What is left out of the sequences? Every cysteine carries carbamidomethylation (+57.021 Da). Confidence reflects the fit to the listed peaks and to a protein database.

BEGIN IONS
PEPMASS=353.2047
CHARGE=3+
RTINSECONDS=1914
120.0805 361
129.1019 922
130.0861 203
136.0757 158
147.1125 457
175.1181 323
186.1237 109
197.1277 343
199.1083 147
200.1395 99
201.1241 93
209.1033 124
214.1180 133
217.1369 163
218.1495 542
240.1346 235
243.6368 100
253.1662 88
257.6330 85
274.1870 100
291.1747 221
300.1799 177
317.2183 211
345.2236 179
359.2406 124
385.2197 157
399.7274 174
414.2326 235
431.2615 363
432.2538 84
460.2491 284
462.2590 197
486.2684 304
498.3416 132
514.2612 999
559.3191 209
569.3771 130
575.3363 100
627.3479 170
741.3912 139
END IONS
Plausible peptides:
1. LRDEINVAK | very high, 99%
Mods: none
Bond coverage: 6 of 8
Stretches of unproven order: L1-D3
Ion assignments:
147.1125: y1+
218.1495: y2+
317.2183: y3+
431.2615: y4+
385.2197: b3+
514.2612: b4+
257.6330: b4++
627.3479: b5+
741.3912: b6+
129.1019: y1-H2O+
130.0861: y1-NH3+
200.1395: y2-H2O+
201.1241: y2-NH3+
414.2326: y4-NH3+
253.1662: b2-NH3+
486.2684: a4+

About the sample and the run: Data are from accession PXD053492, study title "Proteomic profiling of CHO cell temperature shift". This one is from Cricetulus griseus. Conditions of this sample: strain: CHO-K1 (monoclonal antibody producing); material: cells; medium: SFM-II; treatment: 37 °C (no shift). Peptides were generated by digestion with trypsin. Spectra were recorded on Orbitrap Eclipse using HCD fragmentation.